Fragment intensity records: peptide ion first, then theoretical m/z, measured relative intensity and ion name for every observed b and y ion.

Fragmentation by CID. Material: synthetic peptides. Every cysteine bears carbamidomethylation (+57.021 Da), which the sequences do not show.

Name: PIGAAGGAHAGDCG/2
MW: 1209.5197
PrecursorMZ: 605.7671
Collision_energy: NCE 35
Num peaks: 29
211.144 11 b(2)
236.070 9 y(2)
268.166 13 b(3)
339.203 17 b(4)
351.097 2 y(3)
366.693 2 b(9)++
402.212 1 b(10)++
408.118 5 y(4)
410.240 20 b(5)
467.261 5 b(6)
479.155 14 y(5)
488.236 16 b(12)++
500.699 4 y(12)++
524.283 5 b(7)
557.241 11 y(13)++
568.251 45 b(13)++
595.320 4 b(8)
616.214 11 y(6)
687.252 4 y(7)
732.379 19 b(9)
744.273 12 y(8)
801.294 62 y(9)
803.416 16 b(10)
860.437 6 b(11)
872.332 43 y(10)
943.369 9 y(11)
975.464 18 b(12)
1000.390 100 y(12)
1113.474 4 y(13)

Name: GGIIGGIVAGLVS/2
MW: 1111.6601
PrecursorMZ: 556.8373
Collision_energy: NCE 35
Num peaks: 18
205.118 13 y(2)
228.134 23 b(3)
341.218 60 b(4)
375.224 20 y(4)
398.240 13 b(5)
446.261 40 y(5)
455.261 27 b(6)
545.329 80 y(6)
568.345 57 b(7)
658.413 10 y(7)
667.414 67 b(8)
715.435 13 y(8)
738.451 43 b(9)
772.456 100 y(9)
795.472 13 b(10)
885.540 30 y(10)
908.556 70 b(11)
1007.625 93 b(12)

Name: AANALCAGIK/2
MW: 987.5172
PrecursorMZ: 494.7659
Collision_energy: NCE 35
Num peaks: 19
143.081 2 b(2)
147.113 5 y(1)
257.124 17 b(3)
260.197 5 y(2)
317.218 11 y(3)
328.162 34 b(4)
366.707 2 y(7)++
388.255 12 y(4)
423.729 92 y(8)++
441.246 25 b(5)
459.247 9 y(9)++
548.286 70 y(5)
601.276 5 b(6)
661.370 100 y(6)
672.313 4 b(7)
729.335 5 b(8)
732.407 32 y(7)
842.419 24 b(9)
846.450 35 y(8)

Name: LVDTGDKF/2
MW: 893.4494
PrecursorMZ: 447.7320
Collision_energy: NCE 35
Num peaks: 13
166.086 4 y(1)
213.160 30 b(2)
294.181 2 y(2)
328.187 7 b(3)
391.190 1 y(7)++
409.208 1 y(3)
429.234 7 b(4)
466.230 7 y(4)
567.277 11 y(5)
601.283 2 b(6)
682.304 100 y(6)
729.378 8 b(7)
781.373 4 y(7)

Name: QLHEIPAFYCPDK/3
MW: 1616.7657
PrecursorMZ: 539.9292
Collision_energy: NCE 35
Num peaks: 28
242.150 3 b(2)
260.115 2 y(4)++
262.140 2 y(2)
311.171 10 b(5)++
341.647 35 y(5)++
359.193 28 y(3)
379.209 3 b(3)
395.216 46 b(7)++
415.181 63 y(6)++
468.751 93 b(8)++
499.226 100 y(8)++
508.251 13 b(4)
519.223 43 y(4)
550.282 17 b(9)++
555.768 2 y(9)++
620.289 2 y(10)++
621.336 58 b(5)
630.298 18 b(10)++
682.286 68 y(5)
688.819 4 y(11)++
718.388 3 b(6)
736.337 9 b(12)++
745.361 3 y(12)++
789.425 32 b(7)
829.355 39 y(6)
900.392 8 y(7)
936.494 14 b(8)
997.445 7 y(8)

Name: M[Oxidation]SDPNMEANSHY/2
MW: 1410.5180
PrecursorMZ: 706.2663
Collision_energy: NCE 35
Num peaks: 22
235.075 18 b(2)
319.140 5 y(2)
350.102 28 b(3)
406.172 7 y(3)
447.154 1 b(4)
520.215 20 y(4)
531.719 20 y(9)++
561.197 7 b(5)
589.233 13 y(10)++
591.252 36 y(5)
615.729 23 b(11)++
692.238 19 b(6)
720.295 33 y(6)
821.280 19 b(7)
851.335 17 y(7)
892.318 13 b(8)
965.378 6 y(8)
1006.360 5 b(9)
1062.431 100 y(9)
1093.392 2 b(10)
1177.458 19 y(10)
1264.490 3 y(11)

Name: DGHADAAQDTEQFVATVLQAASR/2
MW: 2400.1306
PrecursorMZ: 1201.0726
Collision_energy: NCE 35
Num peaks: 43
381.152 7 b(4)
404.225 11 y(4)
496.179 13 b(5)
532.284 16 y(5)
567.216 15 b(6)
620.247 4 b(12)++
638.253 20 b(7)
645.368 52 y(6)
710.383 1 y(13)++
744.436 27 y(7)
766.311 19 b(8)
829.358 1 b(16)++
845.484 50 y(8)
878.892 1 b(17)++
881.338 35 b(9)
882.450 16 y(16)++
916.521 100 y(9)
917.968 43 y(17)++
935.434 1 b(18)++
982.386 9 b(10)
1015.589 43 y(10)
1046.519 3 y(20)++
1070.501 3 b(21)++
1111.429 19 b(11)
1114.017 4 b(22)++
1115.048 58 y(21)++
1143.559 36 y(22)++
1162.658 40 y(11)
1239.487 24 b(12)
1290.716 31 y(12)
1386.556 28 b(13)
1419.759 19 y(13)
1485.624 52 b(14)
1520.807 51 y(14)
1556.661 26 b(15)
1635.834 32 y(15)
1657.709 8 b(16)
1756.777 12 b(17)
1763.892 22 y(16)
1834.929 24 y(17)
1869.861 11 b(18)
1905.966 21 y(18)
1997.920 9 b(19)

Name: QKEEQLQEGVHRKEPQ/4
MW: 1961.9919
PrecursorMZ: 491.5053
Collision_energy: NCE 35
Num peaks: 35
147.076 4 y(1)
244.129 9 y(2)
257.161 2 b(2)
258.127 4 b(4)++
322.156 4 b(5)++
329.188 4 y(5)++
360.525 5 y(9)+++
378.698 11 b(6)++
386.203 5 b(3)
397.717 19 y(6)++
403.211 18 y(10)+++
436.218 2 b(11)+++
440.905 32 y(11)+++
442.727 16 b(7)++
447.251 7 y(7)++
475.762 40 y(8)++
507.249 2 b(8)++
515.246 7 b(4)
526.606 4 y(13)+++
540.283 70 y(9)++
569.620 11 y(14)+++
573.964 5 b(14)+++
585.293 4 b(10)++
604.313 100 y(10)++
606.315 18 b(15)+++
612.318 14 y(15)+++
643.305 25 b(5)
653.823 4 b(11)++
657.368 4 y(5)
660.855 51 y(11)++
724.884 4 y(12)++
756.389 5 b(6)
795.921 4 b(13)++
853.926 4 y(14)++
884.447 2 b(7)

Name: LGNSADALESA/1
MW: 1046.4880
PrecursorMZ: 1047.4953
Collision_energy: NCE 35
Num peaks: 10
558.252 17 b(6)
605.278 6 y(6)
629.289 13 b(7)
676.315 4 y(7)
742.373 43 b(8)
763.347 4 y(8)
871.416 100 b(9)
877.390 9 y(9)
934.411 4 y(10)
958.448 70 b(10)

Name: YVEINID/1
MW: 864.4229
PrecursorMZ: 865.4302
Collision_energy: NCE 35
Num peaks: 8
263.139 2 b(2)
361.172 2 y(3)
392.182 8 b(3)
474.256 5 y(4)
505.266 13 b(4)
603.298 8 y(5)
619.309 33 b(5)
732.393 100 b(6)

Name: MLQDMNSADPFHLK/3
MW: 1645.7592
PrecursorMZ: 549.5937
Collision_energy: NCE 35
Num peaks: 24
245.132 23 b(2)
260.197 3 y(2)
321.192 29 y(5)++
373.190 6 b(3)
378.706 4 y(6)++
397.256 3 y(3)
414.224 3 y(7)++
457.740 3 y(8)++
488.217 4 b(4)
514.762 7 y(9)++
580.282 9 y(10)++
619.258 4 b(5)
637.795 22 y(11)++
641.377 30 y(5)
694.292 52 b(12)++
701.825 100 y(12)++
733.301 4 b(6)
750.834 3 b(13)++
756.404 19 y(6)
758.367 93 y(13)++
820.333 4 b(7)
827.441 6 y(7)
914.473 3 y(8)
1006.397 6 b(9)

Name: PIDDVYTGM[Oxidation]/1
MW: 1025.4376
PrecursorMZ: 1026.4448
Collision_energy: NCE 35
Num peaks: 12
324.122 7 y(3)
326.171 25 b(3)
441.198 72 b(4)
487.186 46 y(4)
540.266 67 b(5)
586.254 22 y(5)
701.281 6 y(6)
703.330 100 b(6)
804.377 70 b(7)
816.308 10 y(7)
861.399 63 b(8)
929.392 1 y(8)

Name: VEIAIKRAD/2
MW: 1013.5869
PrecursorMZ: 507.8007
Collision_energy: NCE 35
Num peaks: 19
205.082 4 y(2)
229.118 28 b(2)
245.143 1 y(4)++
301.685 4 y(5)++
327.713 1 b(6)++
337.203 6 y(6)++
342.202 14 b(3)
361.183 13 y(3)
393.745 100 y(7)++
405.763 10 b(7)++
413.239 13 b(4)
441.282 8 b(8)++
458.267 18 y(8)++
489.278 41 y(4)
526.324 3 b(5)
602.362 24 y(5)
673.399 36 y(6)
786.483 20 y(7)
810.520 3 b(7)